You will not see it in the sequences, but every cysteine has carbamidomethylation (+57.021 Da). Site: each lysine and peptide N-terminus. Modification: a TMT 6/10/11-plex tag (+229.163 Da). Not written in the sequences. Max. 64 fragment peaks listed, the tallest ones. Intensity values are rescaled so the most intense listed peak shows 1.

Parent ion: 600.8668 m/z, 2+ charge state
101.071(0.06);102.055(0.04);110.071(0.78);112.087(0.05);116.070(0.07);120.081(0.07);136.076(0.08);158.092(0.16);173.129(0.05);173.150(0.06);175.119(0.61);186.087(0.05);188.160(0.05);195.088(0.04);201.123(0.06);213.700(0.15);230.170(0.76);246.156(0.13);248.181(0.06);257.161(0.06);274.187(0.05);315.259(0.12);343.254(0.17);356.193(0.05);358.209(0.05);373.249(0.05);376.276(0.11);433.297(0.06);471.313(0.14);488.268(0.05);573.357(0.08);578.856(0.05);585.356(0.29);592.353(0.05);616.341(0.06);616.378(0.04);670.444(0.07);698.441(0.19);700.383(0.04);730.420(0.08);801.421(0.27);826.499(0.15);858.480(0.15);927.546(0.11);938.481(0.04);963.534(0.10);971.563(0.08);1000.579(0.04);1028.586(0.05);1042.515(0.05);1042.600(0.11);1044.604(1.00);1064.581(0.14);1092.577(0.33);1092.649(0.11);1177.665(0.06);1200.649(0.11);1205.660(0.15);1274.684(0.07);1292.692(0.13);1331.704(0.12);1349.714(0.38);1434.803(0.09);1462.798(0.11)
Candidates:
1) LQNLQTVR, 99%
Chemical formula: C49[13C]4H94N15[15N]O15 | Precursor mass error: +0.1 ppm | Matched intensity: 37% | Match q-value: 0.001 | Protein: Tandem C2 domains nuclear protein (TC2N, Q8N9U0) | Observed mass: 1199.719 Da | Order not fixed by the main ion series: none
What each peak is:
m/z 101.07: imm Q
m/z 112.09: imm R-NH3
m/z 158.09: y1-NH3
m/z 175.12: y1
m/z 230.17: cleaved tag
m/z 257.16: y2-NH3
m/z 274.19: y2
m/z 315.26: a1
m/z 343.25: b1
m/z 356.19: QNL internal
m/z 358.21: y3-NH3
m/z 471.31: b2
m/z 585.36: b3
m/z 592.35: precursor-NH3++
m/z 616.38: y5
m/z 670.44: a4
m/z 698.44: b4
m/z 730.42: y6
m/z 826.50: b5
m/z 858.48: y7
m/z 927.55: b6

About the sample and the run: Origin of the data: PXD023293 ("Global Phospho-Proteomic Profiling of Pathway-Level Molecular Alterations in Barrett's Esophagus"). The specimen is from Homo sapiens. Digestion enzyme: trypsin. The mass spectrometer used for acquisition was Q Exactive HF-X. Note that fragments of known charge are reported as if singly charged.